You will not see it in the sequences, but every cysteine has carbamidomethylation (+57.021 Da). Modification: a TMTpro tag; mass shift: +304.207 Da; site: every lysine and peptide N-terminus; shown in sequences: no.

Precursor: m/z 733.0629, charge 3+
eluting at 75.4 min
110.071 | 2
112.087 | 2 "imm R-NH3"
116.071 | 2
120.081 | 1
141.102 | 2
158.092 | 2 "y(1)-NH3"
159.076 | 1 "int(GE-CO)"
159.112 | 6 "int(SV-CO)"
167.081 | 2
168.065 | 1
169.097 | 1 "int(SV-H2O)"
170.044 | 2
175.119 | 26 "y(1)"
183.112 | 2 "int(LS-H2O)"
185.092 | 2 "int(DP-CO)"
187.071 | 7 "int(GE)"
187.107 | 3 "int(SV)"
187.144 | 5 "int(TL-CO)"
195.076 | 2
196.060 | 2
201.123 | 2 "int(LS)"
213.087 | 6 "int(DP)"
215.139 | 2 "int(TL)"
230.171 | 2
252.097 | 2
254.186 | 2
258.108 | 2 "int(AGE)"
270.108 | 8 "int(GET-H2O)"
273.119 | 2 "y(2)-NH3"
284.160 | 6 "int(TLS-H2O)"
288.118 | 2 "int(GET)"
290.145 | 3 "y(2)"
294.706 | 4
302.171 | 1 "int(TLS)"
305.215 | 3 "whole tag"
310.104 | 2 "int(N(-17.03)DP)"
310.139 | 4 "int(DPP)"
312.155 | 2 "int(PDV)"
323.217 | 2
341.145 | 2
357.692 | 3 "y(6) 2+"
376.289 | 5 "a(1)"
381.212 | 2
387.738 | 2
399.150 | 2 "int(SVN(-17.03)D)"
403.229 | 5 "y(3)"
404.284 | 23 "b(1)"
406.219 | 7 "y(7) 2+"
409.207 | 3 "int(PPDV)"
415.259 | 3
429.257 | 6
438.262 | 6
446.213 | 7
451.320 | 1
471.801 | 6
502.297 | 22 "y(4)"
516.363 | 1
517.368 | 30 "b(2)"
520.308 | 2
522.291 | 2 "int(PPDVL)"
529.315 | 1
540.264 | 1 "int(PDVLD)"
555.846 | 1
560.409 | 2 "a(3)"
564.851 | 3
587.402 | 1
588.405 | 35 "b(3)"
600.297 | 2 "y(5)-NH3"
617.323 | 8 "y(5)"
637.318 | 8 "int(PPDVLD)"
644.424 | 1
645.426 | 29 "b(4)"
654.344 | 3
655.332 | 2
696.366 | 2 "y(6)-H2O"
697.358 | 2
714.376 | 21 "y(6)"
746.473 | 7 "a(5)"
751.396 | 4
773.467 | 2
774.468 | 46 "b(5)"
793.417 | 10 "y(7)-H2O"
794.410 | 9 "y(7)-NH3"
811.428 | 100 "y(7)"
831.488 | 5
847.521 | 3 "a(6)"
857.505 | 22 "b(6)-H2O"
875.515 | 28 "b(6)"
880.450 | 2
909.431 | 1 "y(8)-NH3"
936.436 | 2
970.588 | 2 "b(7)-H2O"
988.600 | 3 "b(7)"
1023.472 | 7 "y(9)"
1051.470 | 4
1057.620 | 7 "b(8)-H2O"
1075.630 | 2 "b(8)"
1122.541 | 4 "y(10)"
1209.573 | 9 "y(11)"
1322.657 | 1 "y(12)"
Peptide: VLAGETLSVN(-17.03)DPPDVLDR
Confidence: 0.70
Observed mass: 2196.167 Da

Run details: This sample is of Homo sapiens origin. Experimental condition: material: cells. Protease for the digest: trypsin. The spectra were recorded with HCD fragmentation.